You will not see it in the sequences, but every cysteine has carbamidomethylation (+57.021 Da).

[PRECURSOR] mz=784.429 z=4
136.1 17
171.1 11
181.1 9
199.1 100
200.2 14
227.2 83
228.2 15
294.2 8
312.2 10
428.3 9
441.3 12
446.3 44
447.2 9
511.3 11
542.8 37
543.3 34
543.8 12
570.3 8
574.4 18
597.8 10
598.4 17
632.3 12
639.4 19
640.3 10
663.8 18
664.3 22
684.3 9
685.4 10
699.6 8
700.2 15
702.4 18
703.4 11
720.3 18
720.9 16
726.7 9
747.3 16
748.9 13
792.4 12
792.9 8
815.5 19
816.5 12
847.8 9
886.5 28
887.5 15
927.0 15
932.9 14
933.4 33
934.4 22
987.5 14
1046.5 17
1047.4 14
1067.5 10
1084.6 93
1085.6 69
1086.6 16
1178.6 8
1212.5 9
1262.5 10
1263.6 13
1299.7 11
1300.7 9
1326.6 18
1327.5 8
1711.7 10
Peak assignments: a2 (199.1); b2 (227.2); a3 (312.2); y4-H2O (428.3); y4 (446.3); y4 iso1 (447.2); y10 2+ (542.8); y5 (574.4); y6-NH3 (685.4); y6 (702.4); y15 2+ (792.4); y7 (815.5); y7 iso1 (816.5); y8 (886.5); y8 iso1 (887.5); y9 (987.5); y10-NH3 (1067.5); y10 (1084.6); y10 iso1 (1085.6); y21 2+ (1178.6); y11 (1212.5); y12 (1299.7); y12 iso1 (1300.7)
Possible sequences:
  IILPTLEELERDENLGSQPTALQKPTTK (0.90)
Theoretical neutral mass: 3133.6871 Da
Share of listed intensity explained: 53%
Backbone bonds with an ion: 12 of 27
Protein: Clostridial hydrophobic (Tery_2459, Q112A3)
Taxon: Trichodesmium erythraeum
Neutral mass: 3133.687 Da
Order not fixed by the main ion series: L3-E7, E8-E13, N14-G16, P25-K28

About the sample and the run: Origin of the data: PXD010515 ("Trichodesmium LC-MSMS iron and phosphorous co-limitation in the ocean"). The sample comes from Trichodesmium erythraeum IMS101. Sample conditions: strain: IMS101. The proteins were cleaved with trypsin. Recorded on Orbitrap Fusion. Fragment tolerance: 0.5 m/z.